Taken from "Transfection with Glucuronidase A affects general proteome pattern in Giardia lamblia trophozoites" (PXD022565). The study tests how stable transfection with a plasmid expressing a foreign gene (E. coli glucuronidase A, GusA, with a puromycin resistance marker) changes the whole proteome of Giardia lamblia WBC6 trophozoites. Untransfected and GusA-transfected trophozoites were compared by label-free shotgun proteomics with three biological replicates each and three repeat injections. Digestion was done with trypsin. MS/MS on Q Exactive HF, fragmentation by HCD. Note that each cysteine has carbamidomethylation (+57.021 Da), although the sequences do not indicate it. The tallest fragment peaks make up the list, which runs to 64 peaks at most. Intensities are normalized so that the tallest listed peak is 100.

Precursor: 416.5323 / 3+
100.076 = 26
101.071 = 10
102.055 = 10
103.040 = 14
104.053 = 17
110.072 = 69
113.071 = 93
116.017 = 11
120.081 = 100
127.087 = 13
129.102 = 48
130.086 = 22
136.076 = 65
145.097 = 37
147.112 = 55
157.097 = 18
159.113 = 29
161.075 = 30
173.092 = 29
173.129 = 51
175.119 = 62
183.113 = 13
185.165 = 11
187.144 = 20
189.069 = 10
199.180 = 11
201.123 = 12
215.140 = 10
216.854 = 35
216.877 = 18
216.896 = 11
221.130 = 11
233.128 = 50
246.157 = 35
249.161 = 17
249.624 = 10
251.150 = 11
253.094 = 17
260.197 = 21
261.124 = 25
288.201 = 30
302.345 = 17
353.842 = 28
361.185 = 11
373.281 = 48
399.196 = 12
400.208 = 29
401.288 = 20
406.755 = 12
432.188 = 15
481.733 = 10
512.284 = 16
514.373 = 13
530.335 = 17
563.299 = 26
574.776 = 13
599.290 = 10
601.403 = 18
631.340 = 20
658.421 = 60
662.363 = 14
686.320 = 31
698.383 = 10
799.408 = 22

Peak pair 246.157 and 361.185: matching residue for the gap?
The gap equals 115.028 and corresponds to aspartate (D), which has a residue mass of 115.027.

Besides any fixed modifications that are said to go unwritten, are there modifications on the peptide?
No, nothing to report.

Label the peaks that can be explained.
{"104.05": "imm(M)", "110.07": "imm(H)", "136.08": "imm(Y)", "161.08": "a2", "175.12": "y1", "189.07": "b2", "246.16": "y2", "249.62": "y4++", "361.19": "y3", "400.21": "y7++", "481.73": "y8++", "599.29": "y5", "686.32": "y6", "799.41": "y7"}

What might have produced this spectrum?
- GMPYLSTHDAR (high)

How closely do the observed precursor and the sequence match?
The calculated value is m/z 416.5328, and the resulting error is -1.1 ppm.

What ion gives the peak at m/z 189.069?
The peak at m/z 189.069 is b2: the first 2 residues (GM), charge 1+.

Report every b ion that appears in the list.
b2.

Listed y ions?
y1, y2, y3, y4, y5, y6, y7 and y8.